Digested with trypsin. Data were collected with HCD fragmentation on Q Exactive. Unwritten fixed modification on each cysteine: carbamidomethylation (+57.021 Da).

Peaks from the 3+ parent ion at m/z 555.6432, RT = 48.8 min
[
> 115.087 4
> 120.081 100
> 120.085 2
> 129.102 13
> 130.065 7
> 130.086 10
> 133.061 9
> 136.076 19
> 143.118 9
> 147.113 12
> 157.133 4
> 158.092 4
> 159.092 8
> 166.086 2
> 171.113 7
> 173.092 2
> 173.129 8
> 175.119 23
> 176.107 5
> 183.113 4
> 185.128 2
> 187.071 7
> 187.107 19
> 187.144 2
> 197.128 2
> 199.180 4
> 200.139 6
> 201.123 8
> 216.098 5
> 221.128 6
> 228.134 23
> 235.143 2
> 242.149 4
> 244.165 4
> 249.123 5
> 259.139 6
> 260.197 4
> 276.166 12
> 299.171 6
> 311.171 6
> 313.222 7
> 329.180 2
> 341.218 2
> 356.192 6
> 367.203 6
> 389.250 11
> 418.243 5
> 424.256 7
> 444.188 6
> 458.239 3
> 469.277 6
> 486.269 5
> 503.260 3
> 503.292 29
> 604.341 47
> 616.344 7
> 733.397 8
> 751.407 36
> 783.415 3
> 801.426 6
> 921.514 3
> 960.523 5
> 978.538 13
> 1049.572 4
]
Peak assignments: 120.081 is F immonium, 604.341 is y5, 751.407 is y6, 503.292 is y4, 175.119 is y1, 228.134 is b3, 978.538 is y9, 276.166 is y2, 389.250 is y3, 143.118 is a2, 733.397 is y6-H2O, 616.344 is b6, 313.222 is a4, 171.113 is b2, 367.203 is y6-H2O++, 356.192 is internal-GGLQ, 469.277 is b5, 299.171 is internal-GLQ, 259.139 is y2-NH3, 221.128 is internal-FT-CO, 801.426 is b9, 200.139 is a3, 311.171 is internal-TNL-H2O, 960.523 is y9-H2O, 216.098 is internal-TN, 486.269 is y4-NH3, 249.123 is internal-FT, 242.149 is internal-LQ, 158.092 is y1-NH3, 1049.572 is y10, 921.514 is y8, 783.415 is b9-H2O, 329.180 is internal-TNL, 341.218 is b4
Candidate: IGGLQFAGGLFTNLTR (prob. 0.99)
Molecular formula: C76H121N21O21 | Calculated mass: 1663.9046 Da | Matched intensity: 69% | Observed mass: 1663.908 Da | Residues the ladder does not order: I1-G2